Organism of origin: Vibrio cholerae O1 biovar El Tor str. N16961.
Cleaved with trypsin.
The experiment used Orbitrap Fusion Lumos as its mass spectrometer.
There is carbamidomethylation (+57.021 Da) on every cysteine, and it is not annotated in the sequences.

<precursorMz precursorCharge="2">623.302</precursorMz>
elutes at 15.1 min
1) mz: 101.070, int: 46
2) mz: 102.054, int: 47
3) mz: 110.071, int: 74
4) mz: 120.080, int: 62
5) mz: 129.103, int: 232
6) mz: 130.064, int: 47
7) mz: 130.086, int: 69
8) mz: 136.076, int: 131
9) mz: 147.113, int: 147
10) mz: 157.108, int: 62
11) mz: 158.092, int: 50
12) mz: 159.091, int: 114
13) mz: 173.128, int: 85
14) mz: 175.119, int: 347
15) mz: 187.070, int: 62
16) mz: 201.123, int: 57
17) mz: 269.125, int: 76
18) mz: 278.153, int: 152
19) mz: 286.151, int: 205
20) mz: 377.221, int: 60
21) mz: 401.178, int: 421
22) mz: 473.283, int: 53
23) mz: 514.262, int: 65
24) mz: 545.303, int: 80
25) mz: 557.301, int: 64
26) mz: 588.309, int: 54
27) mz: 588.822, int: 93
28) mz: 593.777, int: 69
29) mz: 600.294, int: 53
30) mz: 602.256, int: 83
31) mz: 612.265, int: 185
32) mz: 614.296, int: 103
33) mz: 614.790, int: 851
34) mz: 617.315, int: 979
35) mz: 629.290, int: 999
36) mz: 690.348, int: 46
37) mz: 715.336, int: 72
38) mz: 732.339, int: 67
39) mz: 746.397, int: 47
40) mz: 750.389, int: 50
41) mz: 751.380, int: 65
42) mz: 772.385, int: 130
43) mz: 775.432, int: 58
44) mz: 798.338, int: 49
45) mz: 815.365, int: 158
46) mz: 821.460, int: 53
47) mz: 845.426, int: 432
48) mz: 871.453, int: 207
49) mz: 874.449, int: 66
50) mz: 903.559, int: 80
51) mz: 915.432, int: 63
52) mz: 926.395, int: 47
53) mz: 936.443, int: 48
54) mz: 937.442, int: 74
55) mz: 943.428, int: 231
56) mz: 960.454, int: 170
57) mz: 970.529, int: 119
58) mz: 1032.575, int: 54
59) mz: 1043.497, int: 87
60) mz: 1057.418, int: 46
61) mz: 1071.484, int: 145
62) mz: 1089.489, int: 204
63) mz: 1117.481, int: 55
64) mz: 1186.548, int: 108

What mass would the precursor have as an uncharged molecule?
In daltons, 1244.589, from (m/z − 1.00728) × 2.

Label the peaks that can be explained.
175.12 -> y1 | 617.32 -> y4 | 732.34 -> y5 | 845.43 -> y6 | 960.45 -> y7 | 1089.49 -> y8 | 286.15 -> b2 | 401.18 -> b3 | 514.26 -> b4 | 629.29 -> b5 | 815.37 -> b6 | 943.43 -> b7 | 1071.48 -> b8 | 157.11 -> y1-H2O | 158.09 -> y1-NH3 | 600.29 -> y4-NH3 | 269.13 -> b2-NH3 | 612.27 -> b5-NH3 | 798.34 -> b6-NH3 | 926.40 -> b7-NH3 | 915.43 -> a7 | 1043.50 -> a8 | 614.30 -> precursor-H2O^2 | 614.79 -> precursor-NH3^2 | 101.07 -> imm(Q) | 102.05 -> imm(E) | 159.09 -> imm(W)

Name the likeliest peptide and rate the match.
1. REDLDWQQR | firm, 99%

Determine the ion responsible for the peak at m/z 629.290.
m/z: 629.290 | Ion: b5 | Description: the first 5 residues (REDLD), charge 1+

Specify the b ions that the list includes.
b2, b3, b4, b5, b6, b7 and b8.